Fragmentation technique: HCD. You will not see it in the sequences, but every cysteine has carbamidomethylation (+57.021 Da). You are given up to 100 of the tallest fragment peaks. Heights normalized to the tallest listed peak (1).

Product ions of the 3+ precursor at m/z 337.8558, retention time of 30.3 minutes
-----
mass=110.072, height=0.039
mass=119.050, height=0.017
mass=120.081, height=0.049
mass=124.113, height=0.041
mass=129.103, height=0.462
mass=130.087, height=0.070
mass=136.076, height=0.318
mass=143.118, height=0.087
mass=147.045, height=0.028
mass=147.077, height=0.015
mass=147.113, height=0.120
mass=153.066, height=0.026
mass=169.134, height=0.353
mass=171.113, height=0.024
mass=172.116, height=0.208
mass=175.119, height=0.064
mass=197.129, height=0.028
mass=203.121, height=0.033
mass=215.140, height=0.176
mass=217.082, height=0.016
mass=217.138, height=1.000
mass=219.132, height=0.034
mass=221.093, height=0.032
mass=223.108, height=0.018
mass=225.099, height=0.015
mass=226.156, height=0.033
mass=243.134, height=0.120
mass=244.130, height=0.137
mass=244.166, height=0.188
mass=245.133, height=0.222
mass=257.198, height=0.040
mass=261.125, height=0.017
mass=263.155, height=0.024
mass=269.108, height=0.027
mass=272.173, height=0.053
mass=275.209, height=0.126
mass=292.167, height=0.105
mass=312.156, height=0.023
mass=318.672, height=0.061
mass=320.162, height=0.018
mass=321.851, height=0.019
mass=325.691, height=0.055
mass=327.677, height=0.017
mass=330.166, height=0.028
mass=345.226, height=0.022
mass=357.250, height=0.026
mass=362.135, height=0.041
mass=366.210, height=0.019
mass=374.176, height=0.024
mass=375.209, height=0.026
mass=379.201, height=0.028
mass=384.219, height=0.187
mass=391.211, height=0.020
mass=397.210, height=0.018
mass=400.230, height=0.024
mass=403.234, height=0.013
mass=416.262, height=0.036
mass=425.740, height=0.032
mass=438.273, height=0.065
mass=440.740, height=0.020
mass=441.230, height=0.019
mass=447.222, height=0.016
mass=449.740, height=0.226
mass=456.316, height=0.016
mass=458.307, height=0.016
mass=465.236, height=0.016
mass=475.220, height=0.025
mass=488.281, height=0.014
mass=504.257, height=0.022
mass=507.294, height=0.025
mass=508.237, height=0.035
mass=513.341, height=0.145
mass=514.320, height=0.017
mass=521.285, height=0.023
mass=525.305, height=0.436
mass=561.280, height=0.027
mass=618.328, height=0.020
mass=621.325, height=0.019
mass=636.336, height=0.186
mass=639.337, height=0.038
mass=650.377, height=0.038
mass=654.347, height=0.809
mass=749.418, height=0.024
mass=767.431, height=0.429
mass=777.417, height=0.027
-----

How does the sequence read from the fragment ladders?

Precursor neutral mass is 1010.546 Da (m/z 337.8558, charge state 3+).

y ladder from the C-terminus, baseline water + proton = 19.018:
y1 147.113: +128.095 = K
y2 275.209: +128.096 = K
y3 438.273: +163.064 = Y
y4 525.305: +87.032 = S
y5 654.347: +129.042 = E
y6 767.431: +113.084 = L/I
Beyond the last y ion, up to the whole peptide (MH+): 244.12 = tentatively F + P, or L/I + M, order unknown

Putting the steps together: [244.12]LESYKK. This is not a full sequence. I and L are not distinguished.

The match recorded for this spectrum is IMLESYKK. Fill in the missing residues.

244.12 Da is IM, whose residues add up to 244.125.
Total: 1010.547 Da calculated, 1010.546 Da from the precursor.

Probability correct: 99%
What each peak is: a2 = 217.138 | y5 = 654.347 | y1-H2O = 129.103 | y4 = 525.305 | y6 = 767.431 | immonium Y = 136.076 | y7²⁺ = 449.740 | b2 = 245.133 | y6²⁺ = 384.219 | y5-H2O = 636.336 | int(LE-CO) = 215.140 | y2 = 275.209 | int(LE) = 243.134 | y1 = 147.113 | int(YK) = 292.167 | y1-NH3 = 130.087 | y3 = 438.273 | y5-H2O²⁺ = 318.672 | y2-H2O = 257.198 | int(LES) = 330.166 | int(SYK) = 379.201 | y4-H2O = 507.294 | y6-H2O = 749.418 | int(MLE) = 374.176 | y4²⁺ = 263.155 | int(LES-H2O) = 312.156 | y7-NH3²⁺ = 441.230 | y5²⁺ = 327.677 | int(ES) = 217.082